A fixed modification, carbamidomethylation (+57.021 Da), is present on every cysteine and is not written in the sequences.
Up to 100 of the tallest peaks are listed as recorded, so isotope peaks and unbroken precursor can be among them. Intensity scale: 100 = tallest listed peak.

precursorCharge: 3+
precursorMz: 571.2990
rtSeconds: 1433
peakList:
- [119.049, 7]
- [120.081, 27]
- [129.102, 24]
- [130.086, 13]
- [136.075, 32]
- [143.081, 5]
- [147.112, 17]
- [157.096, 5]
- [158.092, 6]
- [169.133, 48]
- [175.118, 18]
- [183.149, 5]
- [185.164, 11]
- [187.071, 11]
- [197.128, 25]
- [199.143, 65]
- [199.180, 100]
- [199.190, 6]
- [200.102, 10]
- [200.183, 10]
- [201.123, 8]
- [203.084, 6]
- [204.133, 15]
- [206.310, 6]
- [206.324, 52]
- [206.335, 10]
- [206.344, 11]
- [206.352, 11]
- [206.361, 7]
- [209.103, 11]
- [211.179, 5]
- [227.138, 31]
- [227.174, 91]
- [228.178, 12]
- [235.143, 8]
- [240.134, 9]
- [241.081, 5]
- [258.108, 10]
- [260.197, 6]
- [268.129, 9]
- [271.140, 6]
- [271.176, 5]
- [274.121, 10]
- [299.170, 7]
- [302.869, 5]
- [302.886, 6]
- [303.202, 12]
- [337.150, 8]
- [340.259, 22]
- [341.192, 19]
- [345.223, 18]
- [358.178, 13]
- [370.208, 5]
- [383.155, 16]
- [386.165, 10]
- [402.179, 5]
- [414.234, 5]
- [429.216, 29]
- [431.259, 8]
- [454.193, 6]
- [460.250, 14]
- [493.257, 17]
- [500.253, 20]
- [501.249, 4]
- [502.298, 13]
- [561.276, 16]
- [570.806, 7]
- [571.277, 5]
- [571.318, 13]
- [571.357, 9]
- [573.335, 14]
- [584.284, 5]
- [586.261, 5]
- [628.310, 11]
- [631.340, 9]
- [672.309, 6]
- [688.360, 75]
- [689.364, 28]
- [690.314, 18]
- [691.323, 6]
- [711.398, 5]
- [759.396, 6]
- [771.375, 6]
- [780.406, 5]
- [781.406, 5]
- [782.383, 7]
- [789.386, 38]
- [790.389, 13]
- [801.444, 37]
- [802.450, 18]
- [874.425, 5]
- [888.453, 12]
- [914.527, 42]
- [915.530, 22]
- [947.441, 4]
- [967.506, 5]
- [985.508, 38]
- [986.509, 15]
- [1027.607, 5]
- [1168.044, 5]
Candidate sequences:
1) (+26.02)-SIMAAAGVPVVEGYHGK: probable
PTMs: an acetaldehyde adduct on the N-terminus
Monoisotopic mass: 1710.8763 Da
Cleavages seen: 13 of 16
From protein: Methylcrotonoyl-CoA carboxylase subunit alpha, mitochondrial (Mccc1, Q99MR8)
Residues: 164-180
Species: Mus musculus
Ion assignments:
147.112 → y1
204.133 → y2
341.192 → y3
561.276 → y5
690.314 → y6
789.386 → y7
888.453 → y8
985.508 → y9
493.257 → y9 2+
227.138 → b2
358.178 → b3
429.216 → b4
500.253 → b5
628.310 → b7
129.102 → y1-H2O
130.086 → y1-NH3
672.309 → y6-H2O
337.150 → y6-NH3 2+
771.375 → y7-H2O
199.143 → a2
200.102 → int. AAG
271.140 → int. AAAG
274.121 → int. MAA
299.170 → int. AAGV
136.075 → Y immonium
691.323 → y6 M+1
790.389 → y7 M+1
986.509 → y9 M+1

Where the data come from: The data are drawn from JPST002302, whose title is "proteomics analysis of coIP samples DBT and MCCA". organism=Mus musculus. The sample: treatment: anti-MCCA antibody pull-down. The proteins underwent trypsin digestion. Data were collected with HCD fragmentation on Q Exactive.